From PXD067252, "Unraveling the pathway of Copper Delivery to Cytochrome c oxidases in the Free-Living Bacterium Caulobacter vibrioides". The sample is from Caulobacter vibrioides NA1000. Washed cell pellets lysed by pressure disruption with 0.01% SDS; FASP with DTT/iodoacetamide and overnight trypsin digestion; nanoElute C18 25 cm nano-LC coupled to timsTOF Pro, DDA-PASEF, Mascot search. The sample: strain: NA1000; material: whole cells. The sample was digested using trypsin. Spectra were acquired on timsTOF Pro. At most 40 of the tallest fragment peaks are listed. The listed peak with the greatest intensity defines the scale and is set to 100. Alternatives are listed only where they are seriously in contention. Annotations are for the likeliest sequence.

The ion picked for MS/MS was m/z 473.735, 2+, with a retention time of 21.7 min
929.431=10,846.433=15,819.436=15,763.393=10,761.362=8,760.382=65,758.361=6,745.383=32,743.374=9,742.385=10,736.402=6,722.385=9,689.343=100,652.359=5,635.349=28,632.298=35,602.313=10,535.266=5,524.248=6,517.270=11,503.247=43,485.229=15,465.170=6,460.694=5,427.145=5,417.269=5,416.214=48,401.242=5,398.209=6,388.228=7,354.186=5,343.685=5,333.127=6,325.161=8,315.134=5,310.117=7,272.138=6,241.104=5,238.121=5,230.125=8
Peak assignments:
- y4, 416.214
- y5 +S, 503.247
- y6 +V, 602.313
- y7 +S, 689.343
- y8 +A, 760.382
- y5-H2O, 485.229
- a2, 230.125
Peptide: WASVSPDGK
Estimated confidence: 99%
Next best: none
Modifications: none; Elemental formula: C42H63N11O14; Calculated mass: 945.4556 Da; Share of listed intensity explained: 48%; Cleavages seen: 5 of 8; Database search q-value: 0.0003; Protein: TolB protein (CCNA_00115, A0A0H3C2S9); Residues: 384-392; Measured neutral mass: 945.455 Da